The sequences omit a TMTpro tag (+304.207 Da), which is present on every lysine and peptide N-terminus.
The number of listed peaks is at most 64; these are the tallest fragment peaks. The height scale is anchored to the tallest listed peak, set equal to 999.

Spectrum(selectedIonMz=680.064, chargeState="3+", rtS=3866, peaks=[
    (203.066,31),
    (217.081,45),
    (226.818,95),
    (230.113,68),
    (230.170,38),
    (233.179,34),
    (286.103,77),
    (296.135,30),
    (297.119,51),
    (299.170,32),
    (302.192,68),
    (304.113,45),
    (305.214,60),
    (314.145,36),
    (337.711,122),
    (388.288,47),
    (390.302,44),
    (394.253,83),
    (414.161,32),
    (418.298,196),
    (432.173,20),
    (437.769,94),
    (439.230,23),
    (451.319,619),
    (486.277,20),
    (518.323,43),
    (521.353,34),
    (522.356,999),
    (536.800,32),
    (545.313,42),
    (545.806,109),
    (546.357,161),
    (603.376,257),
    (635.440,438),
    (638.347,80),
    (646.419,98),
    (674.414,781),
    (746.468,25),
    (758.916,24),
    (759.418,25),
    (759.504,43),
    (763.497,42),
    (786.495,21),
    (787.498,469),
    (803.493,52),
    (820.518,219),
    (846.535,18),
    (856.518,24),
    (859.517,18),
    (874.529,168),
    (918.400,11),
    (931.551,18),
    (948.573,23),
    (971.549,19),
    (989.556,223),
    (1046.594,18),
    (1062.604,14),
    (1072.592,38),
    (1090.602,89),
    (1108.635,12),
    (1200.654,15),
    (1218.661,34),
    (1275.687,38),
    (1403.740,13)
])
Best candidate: LQGALSDTQGQLAK, probability 0.99
Modified residues: only the fixed ones | Elemental formula: C76[13C]14H154N20[15N]4O28 | Theoretical neutral mass: 2037.1715 Da | Share of listed intensity explained: 82% | Cleavages seen: 13 of 13 | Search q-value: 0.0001 | Residues whose order the peaks leave open: none
Ion assignments: 203.066 = internal SD; 217.081 = internal DT; 230.113 = internal TQ; 286.103 = internal SDT-H2O; 299.170 = internal GQL; 304.113 = internal SDT; 305.214 = whole tag; 314.145 = internal QGQ; 390.302 = a1; 418.298 = b1; 432.173 = internal SDTQ; 451.319 = y1; 522.356 = y2; 546.357 = b2; 603.376 = b3; 635.440 = y3; 646.419 = a4; 674.414 = b4; 746.468 = y4-NH3; 759.504 = a5; 763.497 = y4; 787.498 = b5; 803.493 = y5-NH3; 820.518 = y5; 846.535 = a6; 856.518 = b6-H2O; 874.529 = b6; 931.551 = y6-NH3; 948.573 = y6; 971.549 = b7-H2O; 989.556 = b7; 1062.604 = a8; 1072.592 = b8-H2O; 1090.602 = b8; 1200.654 = b9-H2O; 1218.661 = b9; 1275.687 = b10; 1403.740 = b11

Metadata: Species of origin: Bdellovibrio bacteriovorus HD100. Sample details: strain: HD100 and K-12 MG1655; material: cell pellet; genotype: wild type; medium: Ca/HEPES buffer. Protein cleavage by trypsin. What were the spectra measured on? Orbitrap Fusion Lumos.